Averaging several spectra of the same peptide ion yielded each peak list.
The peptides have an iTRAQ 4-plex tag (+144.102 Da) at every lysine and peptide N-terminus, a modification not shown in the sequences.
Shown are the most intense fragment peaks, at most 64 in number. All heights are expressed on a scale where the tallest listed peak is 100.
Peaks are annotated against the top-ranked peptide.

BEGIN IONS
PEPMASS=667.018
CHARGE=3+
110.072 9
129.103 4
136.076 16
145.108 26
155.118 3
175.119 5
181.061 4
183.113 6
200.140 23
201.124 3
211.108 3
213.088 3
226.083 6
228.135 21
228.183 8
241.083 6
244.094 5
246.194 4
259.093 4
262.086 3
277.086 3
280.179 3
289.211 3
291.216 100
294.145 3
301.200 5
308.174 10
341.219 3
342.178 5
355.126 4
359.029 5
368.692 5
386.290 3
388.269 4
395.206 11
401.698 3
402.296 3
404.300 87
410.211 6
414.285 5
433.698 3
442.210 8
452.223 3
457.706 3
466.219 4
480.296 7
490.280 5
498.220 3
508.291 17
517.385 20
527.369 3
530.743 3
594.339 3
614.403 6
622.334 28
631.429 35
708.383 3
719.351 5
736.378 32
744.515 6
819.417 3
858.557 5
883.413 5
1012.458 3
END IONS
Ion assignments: [(291.216, "y1+"), (404.300, "y2+"), (517.385, "y3+"), (631.429, "y4+"), (744.515, "y5+"), (858.557, "y6+"), (308.174, "b1+"), (395.206, "b2+"), (508.291, "b3+"), (622.334, "b4+"), (736.378, "b5+"), (883.413, "b6+"), (1012.458, "b7+"), (386.290, "y2-H2O+"), (614.403, "y4-NH3+"), (490.280, "b3-H2O+"), (719.351, "b5-NH3+"), (819.417, "b6-CH4SO+"), (280.179, "a1+"), (480.296, "a3+"), (594.339, "a4+"), (708.383, "a5+"), (183.113, "internal SL-H2O"), (200.140, "internal LN-CO"), (201.124, "internal SL"), (226.083, "internal EN-H2O"), (228.135, "internal LN"), (241.083, "internal EE-H2O"), (244.094, "internal EN"), (259.093, "internal EE"), (262.086, "internal NM[Oxidation]"), (277.086, "internal M[Oxidation]E"), (341.219, "internal INI"), (342.178, "internal LNN"), (136.076, "imm. Y"), (145.108, "cleaved tag")]
Best hit: YSLNNM[Oxidation]EENINILK (confidence 99%)
Modified residues: oxidation on M6
Monoisotopic mass: 1998.0336 Da
Bond coverage: 13 of 13
Residues the ladder does not order: none

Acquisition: Species of origin: Plasmodium falciparum. MS2 fragmentation method: HCD.